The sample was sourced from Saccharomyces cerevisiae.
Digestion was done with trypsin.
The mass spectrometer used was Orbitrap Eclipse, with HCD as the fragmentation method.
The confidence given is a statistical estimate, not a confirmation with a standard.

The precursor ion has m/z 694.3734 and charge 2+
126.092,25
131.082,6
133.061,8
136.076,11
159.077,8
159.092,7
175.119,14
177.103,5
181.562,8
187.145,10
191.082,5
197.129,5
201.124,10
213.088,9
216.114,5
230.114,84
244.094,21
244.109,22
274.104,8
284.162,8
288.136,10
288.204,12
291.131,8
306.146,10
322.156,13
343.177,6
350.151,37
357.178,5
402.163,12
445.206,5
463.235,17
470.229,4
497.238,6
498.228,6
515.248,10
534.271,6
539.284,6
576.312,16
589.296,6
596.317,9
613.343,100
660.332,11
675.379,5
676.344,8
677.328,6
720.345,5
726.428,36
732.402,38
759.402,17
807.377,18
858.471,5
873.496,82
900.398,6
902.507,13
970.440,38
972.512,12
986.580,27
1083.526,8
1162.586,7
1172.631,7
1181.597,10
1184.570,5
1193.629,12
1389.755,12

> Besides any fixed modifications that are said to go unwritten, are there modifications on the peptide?
None to report.

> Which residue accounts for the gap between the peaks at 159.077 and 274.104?
Measured gap 115.027 versus residue mass 115.027: a match to aspartate (D).

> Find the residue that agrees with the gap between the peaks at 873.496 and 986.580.
Here the gap is 113.084, a match for leucine or isoleucine (L/I) with its residue mass of 113.084.

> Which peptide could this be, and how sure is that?
* SADQLFIPNNIR, probability 0.99

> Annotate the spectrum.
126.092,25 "?"
131.082,6 "a_2+"
133.061,8 "?"
136.076,11 "?"
159.077,8 "b_2+"
159.092,7 "?"
175.119,14 "y_1+"
177.103,5 "?"
181.562,8 "?"
187.145,10 "?"
191.082,5 "?"
197.129,5 "?"
201.124,10 "?"
213.088,9 "?"
216.114,5 "?"
230.114,84 "?"
244.094,21 "?"
244.109,22 "?"
274.104,8 "b_3+"
284.162,8 "?"
288.136,10 "?"
288.204,12 "y_2+"
291.131,8 "?"
306.146,10 "?"
322.156,13 "?"
343.177,6 "?"
350.151,37 "?"
357.178,5 "int. DQL"
402.163,12 "b_4+"
445.206,5 "?"
463.235,17 "?"
470.229,4 "?"
497.238,6 "b_5-H2O+"
498.228,6 "?"
515.248,10 "b_5+"
534.271,6 "?"
539.284,6 "?"
576.312,16 "?"
589.296,6 "?"
596.317,9 "y_5-NH3+"
613.343,100 "y_5+"
660.332,11 "?"
675.379,5 "?"
676.344,8 "?"
677.328,6 "?"
720.345,5 "?"
726.428,36 "y_6+"
732.402,38 "?"
759.402,17 "?"
807.377,18 "?"
858.471,5 "?"
873.496,82 "y_7+"
900.398,6 "?"
902.507,13 "?"
970.440,38 "?"
972.512,12 "?"
986.580,27 "y_8+"
1083.526,8 "?"
1162.586,7 "?"
1172.631,7 "?"
1181.597,10 "?"
1184.570,5 "?"
1193.629,12 "?"
1389.755,12 "?"

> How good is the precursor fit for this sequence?
Theory gives m/z 694.3701; the error is then +4.8 ppm.

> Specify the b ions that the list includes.
b2, b3, b4 and b5.

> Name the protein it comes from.
PAN2-PAN3 deadenylation complex subunit PAN3 (PAN3, P36102), residues 252 to 263.